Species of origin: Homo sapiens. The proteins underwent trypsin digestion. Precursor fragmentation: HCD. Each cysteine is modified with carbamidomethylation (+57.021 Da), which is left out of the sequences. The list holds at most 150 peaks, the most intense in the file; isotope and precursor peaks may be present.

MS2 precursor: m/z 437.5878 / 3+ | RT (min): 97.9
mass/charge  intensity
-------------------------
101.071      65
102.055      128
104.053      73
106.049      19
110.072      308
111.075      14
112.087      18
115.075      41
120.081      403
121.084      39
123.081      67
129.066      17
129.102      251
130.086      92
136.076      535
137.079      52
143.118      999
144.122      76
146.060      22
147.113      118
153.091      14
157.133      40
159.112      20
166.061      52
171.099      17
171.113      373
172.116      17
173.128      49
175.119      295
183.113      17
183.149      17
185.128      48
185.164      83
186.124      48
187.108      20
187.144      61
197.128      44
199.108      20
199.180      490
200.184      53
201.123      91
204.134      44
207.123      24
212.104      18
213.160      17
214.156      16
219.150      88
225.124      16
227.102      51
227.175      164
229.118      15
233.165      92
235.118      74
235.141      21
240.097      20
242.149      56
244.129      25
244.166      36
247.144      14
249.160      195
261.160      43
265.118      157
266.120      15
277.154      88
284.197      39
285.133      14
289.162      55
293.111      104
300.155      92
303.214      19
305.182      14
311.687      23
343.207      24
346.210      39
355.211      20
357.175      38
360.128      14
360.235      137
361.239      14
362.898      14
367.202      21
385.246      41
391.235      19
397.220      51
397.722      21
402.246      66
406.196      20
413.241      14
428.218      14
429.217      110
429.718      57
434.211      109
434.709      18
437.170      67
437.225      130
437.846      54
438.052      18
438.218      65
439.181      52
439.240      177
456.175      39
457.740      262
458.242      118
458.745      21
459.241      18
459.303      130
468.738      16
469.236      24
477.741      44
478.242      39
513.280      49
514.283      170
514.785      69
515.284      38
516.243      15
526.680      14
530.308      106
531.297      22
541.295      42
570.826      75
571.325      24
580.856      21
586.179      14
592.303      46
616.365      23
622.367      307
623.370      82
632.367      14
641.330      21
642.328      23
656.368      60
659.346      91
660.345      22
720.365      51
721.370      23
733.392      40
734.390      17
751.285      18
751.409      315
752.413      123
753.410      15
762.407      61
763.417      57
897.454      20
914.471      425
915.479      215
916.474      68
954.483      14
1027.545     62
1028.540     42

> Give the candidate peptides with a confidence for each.
1. AVLLYEYVGKR, very strong

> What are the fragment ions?
143.118: a2; 136.076: Y immonium; 199.180: int. LL-CO; 914.471: y7; 171.113: b2; 751.409: y6; 622.367: y5; 175.119: y1; 457.740: y7^2+; 915.479: y7 isotope; 249.160: int. LY-CO; 514.283: y8^2+; 227.175: int. LL; 265.118: int. YE-CO; 360.235: y3; 459.303: y4; 102.055: E immonium; 752.413: y6 isotope; 458.242: y7^2+ isotope; 293.111: int. YE; 277.154: int. LY; 185.164: int. VL-CO; 623.370: y5 isotope; 144.122: a2 isotope; 570.826: y9^2+; 514.785: y8^2+ isotope; 200.184: int. LL-CO isotope; 137.079: Y immonium isotope; 186.124: int. GK; 733.392: y6-H2O; 456.175: int. YEY; 284.197: b3; 515.284: y8^2+ 2nd isotope; 571.325: y9^2+ isotope; 343.207: y3-NH3; 311.687: y5^2+; 367.202: y6-H2O^2+; 458.745: y7^2+ 2nd isotope; 406.196: int. LYE; 303.214: y2; 112.087: R-NH3 immonium; 213.160: int. VL; 172.116: b2 isotope; 734.390: y6-H2O isotope; 753.410: y6 2nd isotope; 266.120: int. YE-CO isotope; 361.239: y3 isotope

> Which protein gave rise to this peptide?
Protein NATD1 (NATD1, Q8N6N6), residues 41 to 51.

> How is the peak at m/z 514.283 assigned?
You are looking at y8^2+ at m/z 514.283, which corresponds to the last 8 residues (LYEYVGKR), charge 2+.

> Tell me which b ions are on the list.
b2 and b3.

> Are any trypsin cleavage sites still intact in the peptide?
The count is 1, after K10.